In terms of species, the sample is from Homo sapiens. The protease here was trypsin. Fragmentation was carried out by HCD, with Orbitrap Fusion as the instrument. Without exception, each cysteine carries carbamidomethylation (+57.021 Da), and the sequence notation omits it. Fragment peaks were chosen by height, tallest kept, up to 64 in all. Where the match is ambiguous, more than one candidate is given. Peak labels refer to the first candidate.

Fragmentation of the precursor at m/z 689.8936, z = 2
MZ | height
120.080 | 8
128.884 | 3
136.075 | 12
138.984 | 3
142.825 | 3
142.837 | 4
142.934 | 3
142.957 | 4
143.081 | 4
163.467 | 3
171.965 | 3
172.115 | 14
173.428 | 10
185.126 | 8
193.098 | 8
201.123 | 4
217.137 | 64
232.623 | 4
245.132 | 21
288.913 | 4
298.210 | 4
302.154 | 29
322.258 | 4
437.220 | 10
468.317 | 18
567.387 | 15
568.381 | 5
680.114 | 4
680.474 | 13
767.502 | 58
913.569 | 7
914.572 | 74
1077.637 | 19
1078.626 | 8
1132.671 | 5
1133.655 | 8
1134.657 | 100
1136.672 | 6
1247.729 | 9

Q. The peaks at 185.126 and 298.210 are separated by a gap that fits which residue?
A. A gap of 113.084 fits leucine or isoleucine (L/I), residue mass 113.084.

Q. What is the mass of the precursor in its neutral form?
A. It is 1377.773 Da, since (m/z − 1.00728) × 2 gives that value.

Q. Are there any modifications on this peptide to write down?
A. Affirmative: a heavy SILAC label on R12.

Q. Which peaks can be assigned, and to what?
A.
185.126 y_1
298.210 y_2
468.317 y_4
567.387 y_5
680.474 y_6
767.502 y_7
914.572 y_8
1077.637 y_9
1134.657 y_10
1247.729 y_11
245.132 b_2
302.154 b_3
217.137 a_2
201.123 SL internal
120.080 imm(F)
136.075 imm(Y)

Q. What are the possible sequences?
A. MLGYFSLVGLLR[+10.0083], very high

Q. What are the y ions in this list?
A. y1, y2, y4, y5, y6, y7, y8, y9, y10 and y11.